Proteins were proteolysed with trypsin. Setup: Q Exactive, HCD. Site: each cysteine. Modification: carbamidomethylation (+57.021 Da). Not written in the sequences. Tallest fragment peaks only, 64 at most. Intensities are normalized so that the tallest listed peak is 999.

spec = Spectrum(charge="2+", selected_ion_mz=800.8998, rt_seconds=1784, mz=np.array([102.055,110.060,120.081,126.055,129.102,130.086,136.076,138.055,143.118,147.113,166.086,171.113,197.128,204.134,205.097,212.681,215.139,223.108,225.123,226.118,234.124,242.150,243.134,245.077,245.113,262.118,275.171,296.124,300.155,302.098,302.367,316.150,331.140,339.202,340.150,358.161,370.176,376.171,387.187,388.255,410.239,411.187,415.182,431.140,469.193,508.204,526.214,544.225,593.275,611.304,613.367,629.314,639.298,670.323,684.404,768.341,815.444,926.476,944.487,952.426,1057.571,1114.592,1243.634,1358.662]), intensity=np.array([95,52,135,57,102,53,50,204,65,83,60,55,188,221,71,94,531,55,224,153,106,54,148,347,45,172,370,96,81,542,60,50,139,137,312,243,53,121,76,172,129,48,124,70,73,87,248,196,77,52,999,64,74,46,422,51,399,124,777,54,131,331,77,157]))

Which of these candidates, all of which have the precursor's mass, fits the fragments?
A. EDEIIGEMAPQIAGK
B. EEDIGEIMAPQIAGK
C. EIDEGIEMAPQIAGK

Final answer: C, EIDEGIEMAPQIAGK.

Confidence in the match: almost certain
Ion assignments: 613.37: y6; 944.49: y9; 302.10: int. DEG; 215.14: a2; 684.40: y7; 815.44: y8; 275.17: y3; 245.08: int. DE; 1114.59: y11; 340.15: b3-H2O; 526.21: b5-H2O; 358.16: b3; 225.12: b2-H2O; 204.13: y2; 544.23: b5; 388.26: y4; 1358.66: y13; 226.12: int. PQ; 243.13: b2; 339.20: int. PQI; 1057.57: y10; 410.24: int. APQI; 926.48: y9-H2O; 415.18: int. IDEG; 129.10: y1-H2O; 102.06: a1; 147.11: y1; 300.16: int. EGI; 1243.63: y12; 639.30: b6-H2O; 469.19: b4-H2O; 143.12: int. GI-CO; 171.11: int. GI; 242.15: int. QI; 130.09: y1-NH3; 768.34: b7-H2O